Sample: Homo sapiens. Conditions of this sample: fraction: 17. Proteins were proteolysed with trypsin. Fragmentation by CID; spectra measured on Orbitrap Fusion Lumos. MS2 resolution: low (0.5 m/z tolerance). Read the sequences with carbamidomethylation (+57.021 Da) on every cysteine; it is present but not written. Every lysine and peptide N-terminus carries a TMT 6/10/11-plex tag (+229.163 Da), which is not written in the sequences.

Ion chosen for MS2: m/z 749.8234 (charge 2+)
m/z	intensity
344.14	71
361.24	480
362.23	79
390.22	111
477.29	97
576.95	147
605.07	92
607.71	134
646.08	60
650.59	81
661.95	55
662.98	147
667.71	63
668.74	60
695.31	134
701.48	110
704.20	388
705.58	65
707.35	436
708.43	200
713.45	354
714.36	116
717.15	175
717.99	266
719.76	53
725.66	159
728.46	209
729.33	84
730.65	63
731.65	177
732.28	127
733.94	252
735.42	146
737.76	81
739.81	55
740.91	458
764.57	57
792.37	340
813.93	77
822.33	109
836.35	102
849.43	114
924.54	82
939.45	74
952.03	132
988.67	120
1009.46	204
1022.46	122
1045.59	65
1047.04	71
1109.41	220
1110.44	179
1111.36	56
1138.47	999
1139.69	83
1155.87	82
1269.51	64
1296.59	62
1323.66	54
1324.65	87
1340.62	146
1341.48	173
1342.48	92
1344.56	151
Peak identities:
  361.24 y2
  707.35 y5
  836.35 y6
  1022.46 y7
  1109.41 y8
  390.22 b1
  477.29 b2
  792.37 b4
  849.43 b5
  1009.46 b6
  1138.47 b7
  1324.65 b8
  344.14 y2-NH3
  1296.59 a8
  740.91 prec-H2O++
  708.43 y5 M+1
  1110.44 y8 M+1
Sequences that fit:
1. CSWEGCEWR, probability 99%
Mods: only the fixed ones
Monoisotopic mass: 1497.6332 Da
Bond coverage: 8 of 8
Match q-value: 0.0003